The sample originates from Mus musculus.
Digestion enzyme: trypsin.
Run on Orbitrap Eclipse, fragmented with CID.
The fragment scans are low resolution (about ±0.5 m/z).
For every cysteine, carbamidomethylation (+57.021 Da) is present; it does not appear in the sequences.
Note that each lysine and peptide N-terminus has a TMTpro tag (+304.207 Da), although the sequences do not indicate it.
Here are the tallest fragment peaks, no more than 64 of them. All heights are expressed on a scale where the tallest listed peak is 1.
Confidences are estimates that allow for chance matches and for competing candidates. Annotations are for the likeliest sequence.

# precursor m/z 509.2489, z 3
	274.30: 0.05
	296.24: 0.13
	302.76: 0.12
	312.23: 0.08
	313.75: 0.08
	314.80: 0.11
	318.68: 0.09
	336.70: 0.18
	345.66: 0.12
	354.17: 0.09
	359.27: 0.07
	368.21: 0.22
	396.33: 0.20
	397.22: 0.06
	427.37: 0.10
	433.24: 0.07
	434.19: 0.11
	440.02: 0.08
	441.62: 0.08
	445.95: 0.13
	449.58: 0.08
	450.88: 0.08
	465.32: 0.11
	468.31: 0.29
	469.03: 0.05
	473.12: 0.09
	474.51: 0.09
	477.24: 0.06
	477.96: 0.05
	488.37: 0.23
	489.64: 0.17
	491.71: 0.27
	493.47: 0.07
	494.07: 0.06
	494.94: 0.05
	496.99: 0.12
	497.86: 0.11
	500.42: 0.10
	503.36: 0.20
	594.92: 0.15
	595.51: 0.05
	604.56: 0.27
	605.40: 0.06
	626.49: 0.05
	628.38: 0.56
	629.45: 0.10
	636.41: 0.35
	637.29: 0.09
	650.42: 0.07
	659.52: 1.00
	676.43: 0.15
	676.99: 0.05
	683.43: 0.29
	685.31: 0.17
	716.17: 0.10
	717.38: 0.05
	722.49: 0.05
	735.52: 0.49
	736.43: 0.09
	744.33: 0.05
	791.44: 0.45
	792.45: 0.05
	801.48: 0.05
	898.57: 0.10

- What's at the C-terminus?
  Arginine [R].

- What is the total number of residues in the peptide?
  Residues: 10.

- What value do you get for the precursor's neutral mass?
  In daltons, 1524.725, from (m/z − 1.00728) × 3.

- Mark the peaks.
  y5 at 628.38; b4 at 735.52; y6 at 791.44; b3 at 636.41; y4 at 468.31; y6^2 at 396.33; b9^2 at 676.43; y7^2 at 445.95; b1 at 465.32; y5^2 at 314.80; y5+i at 629.45; b5 at 898.57; b3+i at 637.29; b4+i at 736.43; y2 at 312.23; y6+i at 792.45

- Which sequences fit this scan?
  CGNVYCGVHR
P(correct): 0.99

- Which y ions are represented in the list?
  y2, y4, y5, y6 and y7.